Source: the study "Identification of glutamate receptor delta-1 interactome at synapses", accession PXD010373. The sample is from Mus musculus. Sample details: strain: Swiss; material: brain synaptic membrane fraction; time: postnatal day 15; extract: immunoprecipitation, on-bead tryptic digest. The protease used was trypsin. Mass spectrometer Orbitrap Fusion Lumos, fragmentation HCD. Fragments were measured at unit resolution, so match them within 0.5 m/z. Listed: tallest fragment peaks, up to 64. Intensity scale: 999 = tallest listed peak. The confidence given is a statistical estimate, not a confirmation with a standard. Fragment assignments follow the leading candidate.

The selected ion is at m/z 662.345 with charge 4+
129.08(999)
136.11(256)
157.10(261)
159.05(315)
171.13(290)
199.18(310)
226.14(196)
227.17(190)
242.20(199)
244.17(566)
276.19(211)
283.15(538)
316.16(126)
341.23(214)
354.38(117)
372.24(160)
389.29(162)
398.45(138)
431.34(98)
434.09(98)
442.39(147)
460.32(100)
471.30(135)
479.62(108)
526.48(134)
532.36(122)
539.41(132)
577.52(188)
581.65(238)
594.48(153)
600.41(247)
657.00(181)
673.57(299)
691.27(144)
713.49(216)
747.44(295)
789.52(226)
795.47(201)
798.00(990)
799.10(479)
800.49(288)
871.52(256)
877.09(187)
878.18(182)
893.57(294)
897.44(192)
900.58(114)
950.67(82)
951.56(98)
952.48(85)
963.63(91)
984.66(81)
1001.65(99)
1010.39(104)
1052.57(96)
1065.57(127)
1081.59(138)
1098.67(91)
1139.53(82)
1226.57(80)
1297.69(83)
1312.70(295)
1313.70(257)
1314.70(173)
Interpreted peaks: y1-H2O (129.08), y2-H2O (226.14), y2 (244.17), b2 (276.19), y4 (372.24), b3-H2O or b7-H2O^2 (389.29), b7^2 (398.45), y5 (471.30), y6 (600.41), y13^2 (657.00), y7 (713.49), b7 (795.47), y16^2 (798.00), y8 (800.49), y9 (871.52), y18^2 (877.09), b10 (1052.57), y13 (1312.70), y13+i (1313.70)
Top candidate: FKMPSFGVSAPGKPSQEASLEVGAPK [0.99]
PTMs: none; Formula: C119H188N30O36S; Matched intensity: 42%; From protein: AHNAK nucleoprotein 2 (Ahnak2, A0A7N9VR94); Location: 1709-1734